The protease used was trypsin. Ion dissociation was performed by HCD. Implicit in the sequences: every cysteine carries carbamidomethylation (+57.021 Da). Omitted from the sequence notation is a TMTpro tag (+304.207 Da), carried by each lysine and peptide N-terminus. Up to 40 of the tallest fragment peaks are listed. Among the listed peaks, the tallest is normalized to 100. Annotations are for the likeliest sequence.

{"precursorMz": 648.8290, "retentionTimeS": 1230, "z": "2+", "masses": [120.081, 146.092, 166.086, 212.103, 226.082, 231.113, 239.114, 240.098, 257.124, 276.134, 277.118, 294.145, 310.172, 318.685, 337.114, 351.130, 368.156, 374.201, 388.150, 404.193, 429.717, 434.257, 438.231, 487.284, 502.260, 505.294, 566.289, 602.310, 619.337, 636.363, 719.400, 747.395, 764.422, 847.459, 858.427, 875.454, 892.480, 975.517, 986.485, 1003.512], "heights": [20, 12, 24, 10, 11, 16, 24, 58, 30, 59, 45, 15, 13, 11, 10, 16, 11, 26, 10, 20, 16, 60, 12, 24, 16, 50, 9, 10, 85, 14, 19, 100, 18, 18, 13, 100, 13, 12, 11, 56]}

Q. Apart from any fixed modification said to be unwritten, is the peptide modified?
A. No.

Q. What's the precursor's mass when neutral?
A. It comes to 1295.643 Da, via (m/z − 1.00728) × 2.

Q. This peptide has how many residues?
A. 8 residues in total.

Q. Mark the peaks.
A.
m/z 120.08: Imm-F
m/z 166.09: y1
m/z 257.12: int. QQ
m/z 276.13: y2-18
m/z 277.12: y2-17
m/z 294.15: y2
m/z 404.19: y3-18
m/z 434.26: b1
m/z 487.28: b2-18
m/z 505.29: b2
m/z 602.31: b3-17
m/z 619.34: b3
m/z 719.40: a4
m/z 747.40: b4
m/z 847.46: a5
m/z 858.43: b5-17
m/z 875.45: b5
m/z 975.52: a6
m/z 986.49: b6-17
m/z 1003.51: b6

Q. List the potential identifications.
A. EANQQQQF
Assignment confidence: high

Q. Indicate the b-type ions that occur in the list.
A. b1, b2, b3, b4, b5 and b6.

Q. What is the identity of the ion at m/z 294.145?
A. m/z 294.145 corresponds to y2, i.e. the last 2 residues (QF), charge 1+.